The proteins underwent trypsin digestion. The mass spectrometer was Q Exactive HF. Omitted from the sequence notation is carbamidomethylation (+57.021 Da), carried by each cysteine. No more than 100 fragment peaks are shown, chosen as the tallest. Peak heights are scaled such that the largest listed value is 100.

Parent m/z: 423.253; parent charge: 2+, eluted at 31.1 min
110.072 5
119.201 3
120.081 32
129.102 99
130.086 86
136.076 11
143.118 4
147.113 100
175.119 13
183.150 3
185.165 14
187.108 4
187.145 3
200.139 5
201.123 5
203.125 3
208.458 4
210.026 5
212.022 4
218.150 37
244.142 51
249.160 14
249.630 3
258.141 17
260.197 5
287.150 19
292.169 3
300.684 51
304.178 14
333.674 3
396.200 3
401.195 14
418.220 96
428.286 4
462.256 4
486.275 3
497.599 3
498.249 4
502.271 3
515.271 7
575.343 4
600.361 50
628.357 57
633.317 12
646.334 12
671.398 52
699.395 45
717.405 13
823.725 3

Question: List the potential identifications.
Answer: KKSHFAK
Assignment confidence: 95%

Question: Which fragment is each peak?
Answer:
* 110.07 = immonium H
* 120.08 = immonium F
* 129.10 = y1-H2O
* 130.09 = y1-NH3
* 147.11 = y1
* 200.14 = y2-H2O
* 201.12 = y2-NH3
* 218.15 = y2
* 600.36 = a5
* 628.36 = b5
* 671.40 = a6
* 699.40 = b6
* 717.41 = y6

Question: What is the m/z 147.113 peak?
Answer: m/z 147.113 = y1; the last residue (K), charge 1+.

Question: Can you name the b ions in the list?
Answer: b5 and b6.

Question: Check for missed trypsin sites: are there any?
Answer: Yes; the enzyme missed 2, after K1 and K2.

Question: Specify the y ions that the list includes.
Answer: y1, y2 and y6.